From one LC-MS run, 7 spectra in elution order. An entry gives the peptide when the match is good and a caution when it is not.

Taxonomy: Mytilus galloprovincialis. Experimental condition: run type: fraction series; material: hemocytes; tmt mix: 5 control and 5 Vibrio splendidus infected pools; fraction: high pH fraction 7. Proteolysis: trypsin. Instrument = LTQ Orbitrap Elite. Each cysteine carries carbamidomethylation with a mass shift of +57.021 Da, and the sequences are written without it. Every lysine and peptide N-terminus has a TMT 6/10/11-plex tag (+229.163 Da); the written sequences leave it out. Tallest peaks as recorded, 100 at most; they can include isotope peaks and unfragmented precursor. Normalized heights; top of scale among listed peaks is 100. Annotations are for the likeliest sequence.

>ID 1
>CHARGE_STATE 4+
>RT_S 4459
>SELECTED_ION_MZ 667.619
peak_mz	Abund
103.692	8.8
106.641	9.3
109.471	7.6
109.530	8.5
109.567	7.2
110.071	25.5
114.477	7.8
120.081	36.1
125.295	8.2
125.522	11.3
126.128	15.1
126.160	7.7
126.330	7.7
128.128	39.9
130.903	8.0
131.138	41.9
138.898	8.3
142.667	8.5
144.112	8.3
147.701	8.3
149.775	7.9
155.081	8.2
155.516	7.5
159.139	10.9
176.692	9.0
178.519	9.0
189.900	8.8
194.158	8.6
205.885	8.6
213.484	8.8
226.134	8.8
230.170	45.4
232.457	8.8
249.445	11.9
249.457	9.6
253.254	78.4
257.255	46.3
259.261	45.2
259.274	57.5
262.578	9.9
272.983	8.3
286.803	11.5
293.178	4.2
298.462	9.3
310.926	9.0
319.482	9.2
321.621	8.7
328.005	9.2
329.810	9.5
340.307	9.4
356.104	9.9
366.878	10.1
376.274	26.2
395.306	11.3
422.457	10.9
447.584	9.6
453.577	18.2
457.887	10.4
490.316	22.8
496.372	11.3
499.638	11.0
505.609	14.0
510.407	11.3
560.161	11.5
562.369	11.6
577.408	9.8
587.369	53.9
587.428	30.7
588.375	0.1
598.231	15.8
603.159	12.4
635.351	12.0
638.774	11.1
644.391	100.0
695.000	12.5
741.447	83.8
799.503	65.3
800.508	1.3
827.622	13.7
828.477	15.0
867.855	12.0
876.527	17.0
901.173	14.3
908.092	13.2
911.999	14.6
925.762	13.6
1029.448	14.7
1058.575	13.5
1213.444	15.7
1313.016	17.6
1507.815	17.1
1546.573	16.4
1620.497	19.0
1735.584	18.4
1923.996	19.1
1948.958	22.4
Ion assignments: 376.27 [y1 +K], 490.32 [y2 +N], 587.37 [y3 +P], 644.39 [y4 +G], 741.45 [y5 +P], 828.48 [y6 +S], 587.43 [b1 +K], 799.50 [b3 +PD], 110.07 [imm. H], 120.08 [imm. F], 230.17 [intact tag], 126.13 [reporter ion], 128.13 [reporter ion], 131.14 [reporter ion], 588.38 [y3 iso1], 800.51 [b3 iso1]
Call: KPDPTHGATSFNQSPGPNK
How sure: fairly confident, 90%
Alternatives: none

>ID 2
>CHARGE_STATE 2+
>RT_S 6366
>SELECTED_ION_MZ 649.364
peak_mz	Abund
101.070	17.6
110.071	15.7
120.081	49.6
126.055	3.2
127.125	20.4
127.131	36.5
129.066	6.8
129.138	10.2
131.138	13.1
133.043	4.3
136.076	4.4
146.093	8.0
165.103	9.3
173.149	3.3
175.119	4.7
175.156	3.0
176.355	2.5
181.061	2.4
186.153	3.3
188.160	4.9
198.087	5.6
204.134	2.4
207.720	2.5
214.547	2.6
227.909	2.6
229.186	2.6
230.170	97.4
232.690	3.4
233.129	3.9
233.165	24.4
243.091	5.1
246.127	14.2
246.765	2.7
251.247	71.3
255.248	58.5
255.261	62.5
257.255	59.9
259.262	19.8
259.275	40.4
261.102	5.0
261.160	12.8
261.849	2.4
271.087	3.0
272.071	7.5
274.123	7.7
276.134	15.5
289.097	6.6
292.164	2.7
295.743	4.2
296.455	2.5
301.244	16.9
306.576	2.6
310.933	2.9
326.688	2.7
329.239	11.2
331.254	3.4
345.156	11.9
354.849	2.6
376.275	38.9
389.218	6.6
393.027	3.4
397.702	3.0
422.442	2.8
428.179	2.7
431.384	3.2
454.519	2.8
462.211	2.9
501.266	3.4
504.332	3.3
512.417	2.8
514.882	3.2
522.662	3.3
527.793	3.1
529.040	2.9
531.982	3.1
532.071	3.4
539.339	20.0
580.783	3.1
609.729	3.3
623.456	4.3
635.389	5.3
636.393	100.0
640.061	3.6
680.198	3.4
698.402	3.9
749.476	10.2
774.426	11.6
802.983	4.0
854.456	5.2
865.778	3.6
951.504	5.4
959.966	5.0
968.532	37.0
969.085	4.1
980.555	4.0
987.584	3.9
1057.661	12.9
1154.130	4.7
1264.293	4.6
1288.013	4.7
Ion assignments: no assignments
Call: no reliable match

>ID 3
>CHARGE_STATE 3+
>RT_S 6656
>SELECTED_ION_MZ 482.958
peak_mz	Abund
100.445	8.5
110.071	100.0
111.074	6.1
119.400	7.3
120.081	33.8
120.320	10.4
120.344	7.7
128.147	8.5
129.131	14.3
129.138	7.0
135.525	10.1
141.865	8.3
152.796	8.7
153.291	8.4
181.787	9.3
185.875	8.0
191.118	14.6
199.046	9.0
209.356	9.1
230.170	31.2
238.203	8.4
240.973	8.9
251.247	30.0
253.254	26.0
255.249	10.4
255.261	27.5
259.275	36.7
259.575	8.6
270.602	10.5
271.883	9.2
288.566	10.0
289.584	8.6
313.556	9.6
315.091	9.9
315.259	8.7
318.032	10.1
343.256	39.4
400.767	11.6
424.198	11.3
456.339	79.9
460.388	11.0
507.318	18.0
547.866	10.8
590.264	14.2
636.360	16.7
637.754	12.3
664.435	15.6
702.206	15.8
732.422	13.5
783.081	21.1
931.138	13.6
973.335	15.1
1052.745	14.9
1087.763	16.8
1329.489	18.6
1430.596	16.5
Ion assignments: 507.32 [y2 +MK], 636.36 [y3 +E], 343.26 [b1 +I], 456.34 [b2 +I], 664.44 [b4 +HA], 315.26 [a1], 110.07 [imm. H], 120.08 [imm. F], 230.17 [intact tag], 129.13 [reporter ion], 129.14 [reporter ion], 111.07 [imm. H iso1]
Call: IIHAFEMK
How sure: leaning, 75%
Alternatives: something unlisted (doubtful, 25%)

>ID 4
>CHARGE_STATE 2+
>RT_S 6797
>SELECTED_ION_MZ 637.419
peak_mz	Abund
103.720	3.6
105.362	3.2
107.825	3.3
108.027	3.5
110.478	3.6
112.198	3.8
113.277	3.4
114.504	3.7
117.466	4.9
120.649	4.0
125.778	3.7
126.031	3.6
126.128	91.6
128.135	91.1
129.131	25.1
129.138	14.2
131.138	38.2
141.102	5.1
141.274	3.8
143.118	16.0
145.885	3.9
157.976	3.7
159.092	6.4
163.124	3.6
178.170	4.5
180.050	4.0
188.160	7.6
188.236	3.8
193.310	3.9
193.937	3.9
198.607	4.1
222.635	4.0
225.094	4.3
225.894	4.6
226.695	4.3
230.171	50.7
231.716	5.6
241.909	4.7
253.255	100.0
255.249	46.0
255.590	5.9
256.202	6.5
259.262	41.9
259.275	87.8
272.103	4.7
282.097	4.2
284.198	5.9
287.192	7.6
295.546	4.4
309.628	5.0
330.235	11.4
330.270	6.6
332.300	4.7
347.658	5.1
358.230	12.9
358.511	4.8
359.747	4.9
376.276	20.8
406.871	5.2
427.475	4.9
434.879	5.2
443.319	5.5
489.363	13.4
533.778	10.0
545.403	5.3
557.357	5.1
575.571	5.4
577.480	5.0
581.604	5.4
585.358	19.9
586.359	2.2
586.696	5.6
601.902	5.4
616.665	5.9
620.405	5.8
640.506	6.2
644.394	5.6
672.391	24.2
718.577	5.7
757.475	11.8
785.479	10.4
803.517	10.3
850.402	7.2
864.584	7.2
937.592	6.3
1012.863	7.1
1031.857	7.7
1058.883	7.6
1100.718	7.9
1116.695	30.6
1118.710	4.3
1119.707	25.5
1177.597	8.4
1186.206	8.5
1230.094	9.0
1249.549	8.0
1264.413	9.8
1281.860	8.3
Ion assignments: 376.28 [y1 +K], 489.36 [y2 +L], 803.52 [y5 +NSI], 287.19 [b1 +G], 358.23 [b2 +A], 585.36 [b4 +LN], 672.39 [b5 +S], 785.48 [b6 +I], 330.24 [a2], 443.32 [a3], 644.39 [a5], 757.48 [a6], 230.17 [intact tag], 126.13 [reporter ion], 128.14 [reporter ion], 129.13 [reporter ion], 129.14 [reporter ion], 131.14 [reporter ion], 586.36 [b4 iso1]
Call: GALNSILK
How sure: fairly confident, 90%
Alternatives: none

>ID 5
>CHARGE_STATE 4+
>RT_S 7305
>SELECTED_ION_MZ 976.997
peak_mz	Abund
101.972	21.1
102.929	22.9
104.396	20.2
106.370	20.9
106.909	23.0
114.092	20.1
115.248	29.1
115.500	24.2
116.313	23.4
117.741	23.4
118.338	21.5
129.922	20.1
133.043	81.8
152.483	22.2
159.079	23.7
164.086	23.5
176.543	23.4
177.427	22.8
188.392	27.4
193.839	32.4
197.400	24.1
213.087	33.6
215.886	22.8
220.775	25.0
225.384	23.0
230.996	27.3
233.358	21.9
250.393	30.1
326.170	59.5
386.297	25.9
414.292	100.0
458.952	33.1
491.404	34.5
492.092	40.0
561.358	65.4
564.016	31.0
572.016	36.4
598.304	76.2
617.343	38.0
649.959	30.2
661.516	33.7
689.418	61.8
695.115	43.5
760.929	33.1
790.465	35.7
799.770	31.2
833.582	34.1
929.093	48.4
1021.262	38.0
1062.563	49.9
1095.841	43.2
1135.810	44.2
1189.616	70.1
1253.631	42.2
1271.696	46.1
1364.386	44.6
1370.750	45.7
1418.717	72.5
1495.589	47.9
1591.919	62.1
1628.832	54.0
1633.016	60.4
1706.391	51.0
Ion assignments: 598.30 [y5], 1189.62 [y10], 1418.72 [y12 +TQ], 414.29 [b2 +AI], 561.36 [b3 +F], 689.42 [b4 +Q], 790.47 [b5 +T], 386.30 [a2], 326.17 [PDL internal], 133.04 [imm. C(cam)]
Call: AIFQTGCQGQCNPDLVINLQTQQHNIVHGQTR
How sure: tentative, 60%
Alternatives: something unlisted (tentative, 40%)

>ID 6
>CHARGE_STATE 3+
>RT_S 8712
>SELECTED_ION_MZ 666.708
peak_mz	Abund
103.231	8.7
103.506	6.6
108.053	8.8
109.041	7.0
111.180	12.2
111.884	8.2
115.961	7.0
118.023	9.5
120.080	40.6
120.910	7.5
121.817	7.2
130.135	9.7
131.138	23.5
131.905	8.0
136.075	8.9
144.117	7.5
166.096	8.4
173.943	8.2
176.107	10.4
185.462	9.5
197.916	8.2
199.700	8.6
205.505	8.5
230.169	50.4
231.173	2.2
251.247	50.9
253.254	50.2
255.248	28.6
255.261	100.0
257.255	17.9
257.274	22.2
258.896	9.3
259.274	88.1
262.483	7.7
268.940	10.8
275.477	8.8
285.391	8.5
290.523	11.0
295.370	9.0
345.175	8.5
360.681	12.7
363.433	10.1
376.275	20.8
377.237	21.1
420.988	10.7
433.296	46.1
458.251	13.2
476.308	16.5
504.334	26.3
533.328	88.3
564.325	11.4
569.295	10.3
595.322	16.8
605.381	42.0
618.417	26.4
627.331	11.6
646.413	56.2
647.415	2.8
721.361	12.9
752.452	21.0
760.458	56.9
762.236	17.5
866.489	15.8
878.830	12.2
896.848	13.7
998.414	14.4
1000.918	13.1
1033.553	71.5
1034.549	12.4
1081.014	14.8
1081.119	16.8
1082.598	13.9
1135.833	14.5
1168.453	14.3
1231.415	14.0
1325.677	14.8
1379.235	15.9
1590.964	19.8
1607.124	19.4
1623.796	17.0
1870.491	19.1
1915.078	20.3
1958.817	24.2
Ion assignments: 376.28 [y1 +K], 433.30 [y2 +G], 504.33 [y3 +A], 605.38 [y4 +T], 752.45 [y5 +F], 866.49 [y6 +N], 377.24 [b1 +F], 476.31 [b2 +V], 533.33 [b3 +G], 646.41 [b4 +I], 760.46 [b5 +N], 1033.55 [b8 +ASD], 618.42 [a4], 120.08 [imm. F], 230.17 [intact tag], 130.14 [reporter ion], 131.14 [reporter ion], 231.17 [intact tag iso1], 647.42 [b4 iso1], 1034.55 [b8 iso1]
Call: FVGINASDVNFTAGK
How sure: confident, 99%
Alternatives: none

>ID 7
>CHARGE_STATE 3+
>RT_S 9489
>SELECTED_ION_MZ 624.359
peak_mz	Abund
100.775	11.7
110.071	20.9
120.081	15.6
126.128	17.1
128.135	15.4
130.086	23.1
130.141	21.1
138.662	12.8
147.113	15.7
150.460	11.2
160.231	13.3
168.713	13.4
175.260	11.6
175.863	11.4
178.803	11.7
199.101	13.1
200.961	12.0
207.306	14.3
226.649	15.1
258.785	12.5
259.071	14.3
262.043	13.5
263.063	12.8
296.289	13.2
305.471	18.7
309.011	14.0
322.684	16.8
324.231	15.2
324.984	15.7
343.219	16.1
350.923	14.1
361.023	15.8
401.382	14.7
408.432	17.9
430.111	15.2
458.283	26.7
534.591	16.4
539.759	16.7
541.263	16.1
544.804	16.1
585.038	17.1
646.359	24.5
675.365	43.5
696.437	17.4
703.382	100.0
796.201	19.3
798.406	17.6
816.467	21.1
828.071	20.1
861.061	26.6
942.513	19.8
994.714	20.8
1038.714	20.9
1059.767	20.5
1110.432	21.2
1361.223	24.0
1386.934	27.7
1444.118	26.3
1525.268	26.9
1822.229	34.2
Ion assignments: 675.37 [y5], 942.51 [y8 +GPI], 458.28 [b2 +DI], 646.36 [b4 +ST], 703.38 [b5 +G], 816.47 [b6 +L], 324.23 [PII internal], 126.13 [reporter ion], 128.14 [reporter ion], 130.14 [reporter ion]
Call: DISTGLIGPIIICNR
How sure: leaning, 75%
Alternatives: something unlisted (doubtful, 25%)